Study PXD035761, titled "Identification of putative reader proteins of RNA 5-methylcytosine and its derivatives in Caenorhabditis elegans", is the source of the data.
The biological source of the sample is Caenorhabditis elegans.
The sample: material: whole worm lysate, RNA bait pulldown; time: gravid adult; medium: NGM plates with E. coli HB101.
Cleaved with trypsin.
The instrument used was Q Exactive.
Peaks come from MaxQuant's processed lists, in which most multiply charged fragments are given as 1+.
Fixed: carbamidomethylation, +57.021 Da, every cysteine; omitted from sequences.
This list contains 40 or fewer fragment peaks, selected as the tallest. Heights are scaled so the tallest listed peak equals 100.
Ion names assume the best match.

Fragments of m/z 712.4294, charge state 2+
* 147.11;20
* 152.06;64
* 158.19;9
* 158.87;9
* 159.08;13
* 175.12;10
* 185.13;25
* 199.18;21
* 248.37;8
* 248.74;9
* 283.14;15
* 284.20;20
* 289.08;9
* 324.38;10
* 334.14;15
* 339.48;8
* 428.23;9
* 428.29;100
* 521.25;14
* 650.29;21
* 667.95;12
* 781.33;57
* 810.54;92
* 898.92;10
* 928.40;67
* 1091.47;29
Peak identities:
- 147.11: y(1)
- 428.29: y(4)
- 810.54: y(8)
- 185.13: b(2)
- 284.20: internal IGI
Plausible peptides: {"LASDNIGIIVPIAK": "90%"}
Mods: none | Molecular formula: C65H114N16O19 | Calculated monoisotopic mass: 1422.8446 Da | Precursor mass error: -0.3 ppm | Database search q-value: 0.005